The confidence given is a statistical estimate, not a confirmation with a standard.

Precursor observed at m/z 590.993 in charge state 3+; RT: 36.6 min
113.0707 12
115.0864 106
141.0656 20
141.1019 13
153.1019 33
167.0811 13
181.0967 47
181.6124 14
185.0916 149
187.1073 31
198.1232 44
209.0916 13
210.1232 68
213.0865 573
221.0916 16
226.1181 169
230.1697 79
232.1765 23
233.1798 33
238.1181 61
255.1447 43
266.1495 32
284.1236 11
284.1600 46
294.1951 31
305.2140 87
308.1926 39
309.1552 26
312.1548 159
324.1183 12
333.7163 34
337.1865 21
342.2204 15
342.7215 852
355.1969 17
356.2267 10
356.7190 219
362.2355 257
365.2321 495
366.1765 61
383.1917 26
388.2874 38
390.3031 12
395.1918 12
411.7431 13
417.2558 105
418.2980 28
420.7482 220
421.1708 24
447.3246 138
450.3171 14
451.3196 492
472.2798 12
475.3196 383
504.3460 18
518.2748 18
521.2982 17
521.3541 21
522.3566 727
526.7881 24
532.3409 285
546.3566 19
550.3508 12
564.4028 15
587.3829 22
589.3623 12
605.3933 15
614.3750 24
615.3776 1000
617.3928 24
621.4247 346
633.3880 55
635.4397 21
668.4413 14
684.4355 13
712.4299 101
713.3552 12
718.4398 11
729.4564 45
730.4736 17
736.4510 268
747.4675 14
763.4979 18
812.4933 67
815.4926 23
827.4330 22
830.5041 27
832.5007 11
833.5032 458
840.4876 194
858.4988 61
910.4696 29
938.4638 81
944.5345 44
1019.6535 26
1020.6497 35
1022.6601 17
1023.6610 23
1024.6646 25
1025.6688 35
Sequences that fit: {"[TMTpro]-GIGT[Phospho]PQPDVAK[TMTpro]": "99%"}
Mods: a TMTpro tag on the N-terminus, phosphorylation on T4 and a TMTpro tag on K11
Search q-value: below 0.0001
Protein: Zinc fingers and homeoboxes protein 2 (ZHX2, Q9Y6X8)
Protein positions: 34-44
Species: Homo sapiens
Neutral mass: 1769.957 Da
Stretches of unproven order: P5-Q6
Explained peaks: y1 +K[TMTpro] = 451.3196 | y2 +A = 522.3566 | y3 +V = 621.4247 | y4 +D = 736.4510 | y5 +P = 833.5032 | y5^2 = 417.2558 | b1 +[TMTpro]-G = 362.2355 | b2 +I = 475.3196 | b3 +G = 532.3409 | b4 +T[Phospho] = 713.3552 | b6 +PQ = 938.4638 | y4-18 = 718.4398 | y5-18 = 815.4926 | y6-17 = 944.5345 | y6-18^2 = 472.2798 | y7-17^2 = 521.2982 | b4-98 = 615.3776 | b5-98 = 712.4299 | b6-98 = 840.4876 | a2 = 447.3246 | a3 = 504.3460 | a6 = 910.4696 | internal-PD-28 = 185.0916 | internal-PQ-28 = 198.1232 | internal-PD = 213.0865 | internal-PQ = 226.1181 | internal-PDV = 312.1548 | internal-PDVA = 383.1917 | whole tag = 305.2140

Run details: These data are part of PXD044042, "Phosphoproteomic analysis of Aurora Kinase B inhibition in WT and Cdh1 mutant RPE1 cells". Species sampled: Homo sapiens. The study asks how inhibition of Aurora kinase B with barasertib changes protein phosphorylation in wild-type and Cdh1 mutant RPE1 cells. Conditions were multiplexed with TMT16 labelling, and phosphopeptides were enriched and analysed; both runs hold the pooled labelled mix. Sample details: strain: RPE1; material: cells; tmt mix: wild type and Cdh1 mutant, barasertib and untreated. Digestion protease: trypsin. MS2 spectra: HCD, acquired on Orbitrap Eclipse.